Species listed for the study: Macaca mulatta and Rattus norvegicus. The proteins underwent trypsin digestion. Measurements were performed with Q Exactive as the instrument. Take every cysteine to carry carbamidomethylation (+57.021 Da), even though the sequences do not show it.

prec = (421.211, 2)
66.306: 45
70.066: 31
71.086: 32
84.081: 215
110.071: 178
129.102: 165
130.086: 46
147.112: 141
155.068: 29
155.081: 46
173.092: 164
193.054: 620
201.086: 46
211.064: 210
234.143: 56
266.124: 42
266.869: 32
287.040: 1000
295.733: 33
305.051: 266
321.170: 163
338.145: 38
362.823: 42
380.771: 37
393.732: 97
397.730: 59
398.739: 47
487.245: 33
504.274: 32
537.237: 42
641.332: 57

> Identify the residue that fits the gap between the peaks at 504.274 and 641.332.
The gap equals 137.058 and corresponds to histidine (H), which has a residue mass of 137.059.

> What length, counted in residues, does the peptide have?
Length: 8 residues.

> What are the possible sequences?
- AEHQAASK (99%)

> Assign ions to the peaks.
[(84.081, "Imm-K-NH3"), (110.071, "Imm-H"), (129.102, "y1-H2O"), (130.086, "y1-NH3"), (147.112, "y1"), (173.092, "a2"), (201.086, "b2"), (234.143, "y2"), (321.170, "y6^2"), (338.145, "b3"), (487.245, "y5-NH3"), (504.274, "y5"), (537.237, "b5"), (641.332, "y6")]

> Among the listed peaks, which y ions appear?
y1, y2, y5 and y6.

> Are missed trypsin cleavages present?
It has none.

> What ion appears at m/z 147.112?
The peak at m/z 147.112 comes from y1, that is, the last residue (K), charge 1+.